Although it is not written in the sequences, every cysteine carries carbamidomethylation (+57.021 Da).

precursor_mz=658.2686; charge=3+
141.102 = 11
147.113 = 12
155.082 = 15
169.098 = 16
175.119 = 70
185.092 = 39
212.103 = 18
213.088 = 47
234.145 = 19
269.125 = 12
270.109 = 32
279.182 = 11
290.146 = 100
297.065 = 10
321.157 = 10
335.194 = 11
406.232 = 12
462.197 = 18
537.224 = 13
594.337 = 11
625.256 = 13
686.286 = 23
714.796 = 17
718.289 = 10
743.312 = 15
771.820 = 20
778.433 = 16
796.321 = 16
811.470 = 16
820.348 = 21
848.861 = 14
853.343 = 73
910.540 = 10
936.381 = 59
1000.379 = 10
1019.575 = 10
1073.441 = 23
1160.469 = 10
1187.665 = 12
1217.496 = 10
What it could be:
1. PDGPGGGPGGSHM[Oxidation]GGNYGDDR | 99%
Molecular formula: C78H113N27O32S
Theoretical neutral mass: 1971.7766 Da
Error: +3.7 ppm
Matched intensity: 68%
Bonds covered: 10 of 20
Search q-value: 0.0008
Order not shown by the fragments: P1-D2, P4-G7, P8-H12, G15-N16, G18-D19
Interpreted peaks:
y1: 175.12
y2: 290.15
y4: 462.20
y5: 625.26
y7: 796.32
y8: 853.34
y9: 1000.38
y14²⁺: 718.29
b2: 213.09
b3: 270.11
y9-CH4SO: 936.38
y10-CH4SO: 1073.44
y11-CH4SO: 1160.47
y12-CH4SO: 1217.50
y14-CH4SO²⁺: 686.29
a2: 185.09
internal-GP: 155.08
internal-GPG: 212.10
internal-GPGG: 269.13

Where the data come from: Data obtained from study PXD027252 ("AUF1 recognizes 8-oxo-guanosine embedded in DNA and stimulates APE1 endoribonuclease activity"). In terms of species, the sample is from Homo sapiens. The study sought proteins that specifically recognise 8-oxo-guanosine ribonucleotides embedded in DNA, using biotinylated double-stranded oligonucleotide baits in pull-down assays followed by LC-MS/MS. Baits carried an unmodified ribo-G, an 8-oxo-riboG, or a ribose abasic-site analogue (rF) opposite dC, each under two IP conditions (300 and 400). The digest was prepared with trypsin. Measured on Q Exactive (HCD).